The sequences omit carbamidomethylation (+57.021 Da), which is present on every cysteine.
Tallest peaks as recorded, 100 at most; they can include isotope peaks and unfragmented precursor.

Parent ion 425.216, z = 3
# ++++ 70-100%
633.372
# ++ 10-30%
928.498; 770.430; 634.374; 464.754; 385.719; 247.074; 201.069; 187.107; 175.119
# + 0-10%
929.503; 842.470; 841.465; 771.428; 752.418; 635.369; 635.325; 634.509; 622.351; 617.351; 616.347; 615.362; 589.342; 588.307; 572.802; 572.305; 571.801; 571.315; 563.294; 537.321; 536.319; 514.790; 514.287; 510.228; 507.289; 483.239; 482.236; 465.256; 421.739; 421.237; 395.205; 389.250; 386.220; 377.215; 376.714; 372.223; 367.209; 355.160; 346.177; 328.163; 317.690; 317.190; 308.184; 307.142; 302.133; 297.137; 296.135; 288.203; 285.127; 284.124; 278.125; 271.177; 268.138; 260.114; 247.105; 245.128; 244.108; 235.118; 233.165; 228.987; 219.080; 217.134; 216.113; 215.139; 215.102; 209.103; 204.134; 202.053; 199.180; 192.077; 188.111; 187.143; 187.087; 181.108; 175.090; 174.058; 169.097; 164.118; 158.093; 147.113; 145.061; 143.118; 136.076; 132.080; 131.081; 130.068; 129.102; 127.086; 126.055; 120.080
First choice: MDVSAHPFTIR [very strong, 99%]
Formula: C56H88N16O16S
Calculated monoisotopic mass: 1272.6285 Da
Bond coverage: 10 of 10
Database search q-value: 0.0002
Neutral mass: 1272.626 Da
Residues whose order the peaks leave open: none
Ions assigned: y5 = 633.372, y5 M+1 = 634.374, int VS = 187.107, y6^2 = 385.719, y6 = 770.430, y8 = 928.498, y1 = 175.119, b2 = 247.074, y8^2 = 464.754, y4 = 536.319, y5^2 = 317.190, a2 = 219.080, y10^2 = 571.801, int SAH = 296.135, int DV = 215.102, y9^2 = 514.287, y8 M+1 = 929.503, int AH = 209.103, int TI-CO = 187.143, int DVS-H2O = 284.124, y3 = 389.250, immonium F = 120.080, y6^2 M+1 = 386.220, y10^2 M+1 = 572.305, y7 = 841.465, y6 M+1 = 771.428, int SAH-H2O = 278.125, y6-H2O^2 = 376.714, int AH-CO = 181.108, y5-NH3 = 616.347, y8^2 M+1 = 465.256, y9^2 M+1 = 514.790, int DVS = 302.133, int VSAH = 395.205, int PF-CO = 217.134, y4 M+1 = 537.321, y7 M+1 = 842.470, int VS-H2O = 169.097, y6-H2O^2 M+1 = 377.215, int PFT = 346.177, y2 = 288.203, y7^2 = 421.237, int TI = 215.139, int HP = 235.118, y5^2 M+1 = 317.690, int PF = 245.128, y5-NH3 M+1 = 617.351, y1-NH3 = 158.093, y5-H2O = 615.362, y10^2 M+2 = 572.802, int VS M+1 = 188.111, y5-H2O^2 = 308.184, y2-NH3 = 271.177, y3-NH3 = 372.223, int PFT-H2O = 328.163, int SAH M+1 = 297.137, y6-H2O = 752.418, y7^2 M+1 = 421.739, int DVS-H2O M+1 = 285.127

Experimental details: Sample details: organism: Metallosphaera javensis and Candidatus Micrarchaeota ARM-1; material: whole cells; treatment: co-culture with symbiont ARM-1. The proteins underwent trypsin digestion. The instrument was Orbitrap Exploris 480, and the fragmentation method was HCD.